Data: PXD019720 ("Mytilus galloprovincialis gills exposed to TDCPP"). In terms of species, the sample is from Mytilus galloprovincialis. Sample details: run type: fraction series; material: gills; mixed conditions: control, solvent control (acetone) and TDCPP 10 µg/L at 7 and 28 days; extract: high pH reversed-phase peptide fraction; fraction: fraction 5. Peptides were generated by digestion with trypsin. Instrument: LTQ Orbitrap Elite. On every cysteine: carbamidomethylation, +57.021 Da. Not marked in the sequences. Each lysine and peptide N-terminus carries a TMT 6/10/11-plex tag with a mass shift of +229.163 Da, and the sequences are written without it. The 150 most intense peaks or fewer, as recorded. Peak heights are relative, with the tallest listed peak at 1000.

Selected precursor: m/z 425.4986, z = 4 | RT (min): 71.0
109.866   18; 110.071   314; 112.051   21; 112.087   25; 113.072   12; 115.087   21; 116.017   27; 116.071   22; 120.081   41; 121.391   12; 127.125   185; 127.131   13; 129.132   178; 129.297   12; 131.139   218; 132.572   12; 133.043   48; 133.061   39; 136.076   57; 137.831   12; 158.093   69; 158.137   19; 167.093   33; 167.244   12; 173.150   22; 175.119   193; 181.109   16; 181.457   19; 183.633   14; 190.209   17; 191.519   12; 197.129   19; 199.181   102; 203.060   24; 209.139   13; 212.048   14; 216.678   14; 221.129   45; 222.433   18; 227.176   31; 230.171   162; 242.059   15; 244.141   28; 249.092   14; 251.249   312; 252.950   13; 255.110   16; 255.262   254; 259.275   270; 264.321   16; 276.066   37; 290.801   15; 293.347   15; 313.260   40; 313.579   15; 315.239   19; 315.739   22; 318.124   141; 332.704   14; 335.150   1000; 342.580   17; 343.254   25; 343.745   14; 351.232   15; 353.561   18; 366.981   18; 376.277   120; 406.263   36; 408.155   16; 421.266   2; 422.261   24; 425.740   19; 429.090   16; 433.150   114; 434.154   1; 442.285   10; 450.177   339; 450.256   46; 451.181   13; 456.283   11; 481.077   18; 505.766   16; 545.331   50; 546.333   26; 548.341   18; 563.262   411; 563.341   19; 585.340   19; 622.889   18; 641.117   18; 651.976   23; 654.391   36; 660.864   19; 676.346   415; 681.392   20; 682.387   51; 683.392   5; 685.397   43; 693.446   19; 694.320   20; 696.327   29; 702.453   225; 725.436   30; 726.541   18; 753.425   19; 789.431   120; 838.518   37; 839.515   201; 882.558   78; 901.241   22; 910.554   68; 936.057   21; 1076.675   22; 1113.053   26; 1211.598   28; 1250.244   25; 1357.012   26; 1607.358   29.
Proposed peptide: KDHALLIDCR (very strong, 99%)
Chemical formula: C68[13C]8H129N19[15N]2O20S; Precursor mass error: +0.0 ppm; Matched intensity: 62%; Bond coverage: 8 of 9; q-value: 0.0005; Source protein: Galactokinase (MGAL_10B005745, A0A8B6GIP4); Organism: Mytilus galloprovincialis; Neutral mass: 1697.965 Da; Order not fixed by the main ion series: K1-D2
Marked peaks: 335.150: y2, 676.346: y5, 563.262: y4, 450.177: y3, 110.071: immonium H, 702.453: b2, 131.139: reporter, 839.515: b3, 175.119: y1, 127.125: reporter, 129.132: reporter, 230.171: intact tag, 318.124: y2-NH3, 789.431: y6, 433.150: y3-NH3, 199.181: internal LL-CO, 882.558: a4, 158.093: y1-NH3, 910.554: b4, 133.043: immonium C(cam), 276.066: internal DC, 227.176: internal LL, 112.087: immonium R-NH3, 451.181: y3 isotope, 127.131: reporter, 434.154: y3-NH3 isotope